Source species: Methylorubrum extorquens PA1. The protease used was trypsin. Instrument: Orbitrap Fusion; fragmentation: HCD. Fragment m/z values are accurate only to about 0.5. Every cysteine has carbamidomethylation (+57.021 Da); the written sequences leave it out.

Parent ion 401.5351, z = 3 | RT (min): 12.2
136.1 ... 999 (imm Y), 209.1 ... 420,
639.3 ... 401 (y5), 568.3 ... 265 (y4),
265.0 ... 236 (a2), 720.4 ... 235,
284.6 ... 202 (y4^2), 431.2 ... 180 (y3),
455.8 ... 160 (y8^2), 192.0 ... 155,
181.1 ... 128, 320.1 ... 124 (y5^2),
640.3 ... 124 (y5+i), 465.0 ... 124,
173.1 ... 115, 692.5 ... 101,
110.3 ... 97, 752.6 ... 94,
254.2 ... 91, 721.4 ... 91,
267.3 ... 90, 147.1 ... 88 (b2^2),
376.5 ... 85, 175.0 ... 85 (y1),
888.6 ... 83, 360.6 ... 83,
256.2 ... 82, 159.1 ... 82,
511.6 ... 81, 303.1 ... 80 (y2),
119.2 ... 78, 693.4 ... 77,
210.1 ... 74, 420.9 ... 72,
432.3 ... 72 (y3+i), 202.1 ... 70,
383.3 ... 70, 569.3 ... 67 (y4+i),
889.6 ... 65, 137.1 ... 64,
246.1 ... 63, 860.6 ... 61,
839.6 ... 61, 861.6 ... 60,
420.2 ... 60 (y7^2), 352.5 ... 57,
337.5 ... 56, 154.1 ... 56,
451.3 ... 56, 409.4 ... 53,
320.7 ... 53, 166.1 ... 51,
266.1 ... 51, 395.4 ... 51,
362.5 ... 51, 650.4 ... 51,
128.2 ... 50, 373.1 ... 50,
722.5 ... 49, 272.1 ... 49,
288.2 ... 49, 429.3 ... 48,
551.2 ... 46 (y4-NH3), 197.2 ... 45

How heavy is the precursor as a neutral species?
The expression (m/z − 1.00728) × 3 evaluates to 1201.583 Da.

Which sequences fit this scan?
{"YEASIAHQQR": "99%"}

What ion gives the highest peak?
m/z 136.1 is imm Y: the immonium ion of tyrosine.

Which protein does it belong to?
Uncharacterized protein (KEC54_03010, A0A2N9AYG2), residues 36 to 45.

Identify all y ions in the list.
y1, y2, y3, y4, y5, y7 and y8.

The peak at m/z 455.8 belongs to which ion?
The peak at m/z 455.8 is the ion y8^2, which here means the last 8 residues (ASIAHQQR), charge 2+.